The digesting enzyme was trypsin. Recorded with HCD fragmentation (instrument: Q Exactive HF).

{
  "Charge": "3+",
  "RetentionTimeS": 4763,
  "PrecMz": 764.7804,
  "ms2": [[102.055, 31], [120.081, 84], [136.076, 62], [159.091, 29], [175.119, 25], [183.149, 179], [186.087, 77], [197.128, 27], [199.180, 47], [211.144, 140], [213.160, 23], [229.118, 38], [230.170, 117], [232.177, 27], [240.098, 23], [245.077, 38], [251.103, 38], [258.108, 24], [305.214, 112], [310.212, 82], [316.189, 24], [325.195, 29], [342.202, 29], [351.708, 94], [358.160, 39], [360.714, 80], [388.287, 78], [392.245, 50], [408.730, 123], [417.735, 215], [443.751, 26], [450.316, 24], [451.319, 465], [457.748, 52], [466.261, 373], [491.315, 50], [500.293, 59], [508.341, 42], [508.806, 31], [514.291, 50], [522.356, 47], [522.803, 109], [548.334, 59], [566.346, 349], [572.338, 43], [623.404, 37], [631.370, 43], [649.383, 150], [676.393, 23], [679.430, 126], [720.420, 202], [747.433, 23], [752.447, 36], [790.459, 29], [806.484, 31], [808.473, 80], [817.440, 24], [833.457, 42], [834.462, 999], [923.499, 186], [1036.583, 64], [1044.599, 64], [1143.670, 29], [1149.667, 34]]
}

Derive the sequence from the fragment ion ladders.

The precursor's neutral mass is 2291.319 Da, given m/z 764.7804 and charge 3+.

y ions in order from the C-terminus, measured from water plus a proton (19.018):
y1 451.319: +432.301 = K(+304.21)
y2 566.346: +115.027 = D
y3 679.430: +113.084 = L/I
y4 808.473: +129.043 = E
y5 923.499: +115.026 = D
y6 1036.583: +113.084 = L/I
y7 1149.667: +113.084 = L/I
Remaining mass between the last y ion and MH+: 1142.66 = a gap, not read here

b ions read from the N-terminal end; the starting point is a proton (1.007):
b1 392.245: +391.238 = S with the terminal +304.21
b2 491.315: +99.070 = V
b3 548.334: +57.019 = G
b4 649.383: +101.049 = T
b5 720.420: +71.037 = A
b6 834.462: +114.042 = N
b8 1044.599: +210.137 = a gap that could be L/I + P
b9 1143.670: +99.071 = V

Putting the steps together: (tmtpro)-SVGTAN<210.137>VLLDELDK(tmtpro). This is not a full sequence. Each L may be isoleucine.

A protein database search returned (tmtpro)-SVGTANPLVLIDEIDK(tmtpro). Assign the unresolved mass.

PL accounts for the 210.137 gap (calc. 210.137).
Peptide mass: 2291.323 Da (calculated).

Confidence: firm
Peak labels:
- imm. E, 102.055
- internal PL-28, 183.149
- internal AN, 186.087
- internal PL, 211.144
- internal LV, 213.160
- internal ID, 229.118
- internal DE, 245.077
- cleaved tag, 305.214
- internal PLV, 310.212
- internal LID, 342.202
- internal IDE, 358.160
- b1, 392.245
- y1, 451.319
- b2, 491.315
- b3, 548.334
- y2, 566.346
- b4-18, 631.370
- b4, 649.383
- y3, 679.430
- b5, 720.420
- y4-18, 790.459
- y4, 808.473
- b6-17, 817.440
- b6, 834.462
- y5, 923.499
- y6, 1036.583
- b8, 1044.599
- b9, 1143.670
- y7, 1149.667